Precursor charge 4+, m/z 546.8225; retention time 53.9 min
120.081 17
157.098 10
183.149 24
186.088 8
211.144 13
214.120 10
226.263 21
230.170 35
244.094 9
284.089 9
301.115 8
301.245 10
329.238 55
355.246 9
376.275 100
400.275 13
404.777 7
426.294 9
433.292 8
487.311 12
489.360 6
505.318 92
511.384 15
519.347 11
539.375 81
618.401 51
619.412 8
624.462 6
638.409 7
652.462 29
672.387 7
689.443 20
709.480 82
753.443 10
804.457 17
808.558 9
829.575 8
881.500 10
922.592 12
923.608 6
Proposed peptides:
1) [TMT6plex]-VPIIGVGGVSSGQDALEK[TMT6plex]	99%
Chemical formula: C91[13C]8H168N22[15N]2O30
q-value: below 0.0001
Protein: Dihydroorotate dehydrogenase (quinone), mitochondrial (DHODH, Q02127)
Taxon: Homo sapiens
Measured neutral mass: 2183.261 Da
Fragment ions:
376.275	y1
505.318	y2
618.401	y3
689.443	y4
329.238	b1
426.294	b2
539.375	b3
652.462	b4
709.480	b5
922.592	b8
487.311	y2-H2O
301.245	a1
511.384	a3
624.462	a4
157.098	GV internal
183.149	PI-CO internal
186.088	GQ internal
211.144	PI internal
214.120	GVG internal
244.094	QD internal
301.115	GQD internal
230.170	tag ion

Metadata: Taxonomy: Homo sapiens. Experimental condition: strain: SaOS-2; material: osteosarcoma cells; tmt mix: MST4 overexpression and empty vector control, three replicates each. Proteolysis: trypsin. The instrument was Orbitrap Fusion, and the fragmentation method was HCD.